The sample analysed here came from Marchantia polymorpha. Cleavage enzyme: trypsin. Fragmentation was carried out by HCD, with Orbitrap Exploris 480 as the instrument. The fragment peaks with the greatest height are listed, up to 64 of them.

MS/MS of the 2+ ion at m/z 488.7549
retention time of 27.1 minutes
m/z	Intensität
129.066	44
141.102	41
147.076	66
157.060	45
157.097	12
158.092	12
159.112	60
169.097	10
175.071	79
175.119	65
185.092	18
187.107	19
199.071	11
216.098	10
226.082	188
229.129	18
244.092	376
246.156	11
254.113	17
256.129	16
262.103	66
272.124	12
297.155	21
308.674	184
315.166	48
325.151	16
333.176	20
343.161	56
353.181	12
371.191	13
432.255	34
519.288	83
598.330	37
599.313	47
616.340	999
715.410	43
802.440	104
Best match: SSSVPSSVAR (very strong)
PTMs: none
Matched intensity: 85%
Bond coverage: 7 of 9
Protein: Phospholipid-transporting ATPase (AXG93_731s1310, A0A176VNV0)
Protein positions: 179-188
Protein's organism: Marchantia polymorpha
Neutral mass: 975.495 Da
Order not fixed by the main ion series: S7-V8
Matched peaks: 175.119 -> y1 +R, 246.156 -> y2 +A, 432.255 -> y4 +SV, 519.288 -> y5 +S, 616.340 -> y6 +P, 308.674 -> y6++, 715.410 -> y7 +V, 802.440 -> y8 +S, 175.071 -> b2 +SS, 262.103 -> b3 +S, 158.092 -> y1-NH3, 229.129 -> y2-NH3, 598.330 -> y6-H2O, 599.313 -> y6-NH3, 157.060 -> b2-H2O, 244.092 -> b3-H2O, 343.161 -> b4-H2O, 147.076 -> a2, 157.097 -> int(PS-CO), 159.112 -> int(SV-CO), 169.097 -> int(SV-H2O), 185.092 -> int(PS), 187.107 -> int(SV), 254.113 -> int(PSS-H2O), 272.124 -> int(PSS), 371.191 -> int(SSVP)